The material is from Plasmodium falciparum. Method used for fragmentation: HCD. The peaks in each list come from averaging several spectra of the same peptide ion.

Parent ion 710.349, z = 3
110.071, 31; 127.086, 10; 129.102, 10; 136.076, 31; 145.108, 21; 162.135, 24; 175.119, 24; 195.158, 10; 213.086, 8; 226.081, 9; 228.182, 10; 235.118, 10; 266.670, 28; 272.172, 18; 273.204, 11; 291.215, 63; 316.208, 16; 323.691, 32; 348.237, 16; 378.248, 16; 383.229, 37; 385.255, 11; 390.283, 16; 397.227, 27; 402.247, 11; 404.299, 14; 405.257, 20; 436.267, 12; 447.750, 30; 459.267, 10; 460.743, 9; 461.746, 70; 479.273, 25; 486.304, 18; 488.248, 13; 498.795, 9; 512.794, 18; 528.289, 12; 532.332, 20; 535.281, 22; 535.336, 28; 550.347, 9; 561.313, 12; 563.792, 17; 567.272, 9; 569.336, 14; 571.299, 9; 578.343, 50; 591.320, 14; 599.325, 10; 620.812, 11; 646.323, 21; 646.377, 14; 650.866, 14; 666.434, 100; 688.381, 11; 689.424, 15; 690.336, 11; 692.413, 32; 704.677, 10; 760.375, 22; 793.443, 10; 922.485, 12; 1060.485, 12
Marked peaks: {"175.119": "y1", "272.172": "y2", "385.255": "y3", "486.304": "y4", "760.375": "y6", "1060.485": "y9", "532.332": "b2", "266.670": "b2^2", "646.377": "b3", "323.691": "b3^2", "793.443": "b4", "397.227": "b4^2", "922.485": "b5", "461.746": "b5^2", "535.281": "b6^2", "563.792": "b7^2", "620.812": "b8^2", "704.677": "precursor-17^3", "145.108": "cleaved tag"}
Proposed peptides:
* (+144.10)-K(+144.10)DNFEFGNENC(+57.02)TLPR	confident
PTMs: an iTRAQ 4-plex tag on the N-terminus, an iTRAQ 4-plex tag on K1 and carbamidomethylation on C11 | Theoretical neutral mass: 2128.0251 Da | Share of listed intensity explained: 31% | Order not fixed by the main ion series: K1-D2, N10-C11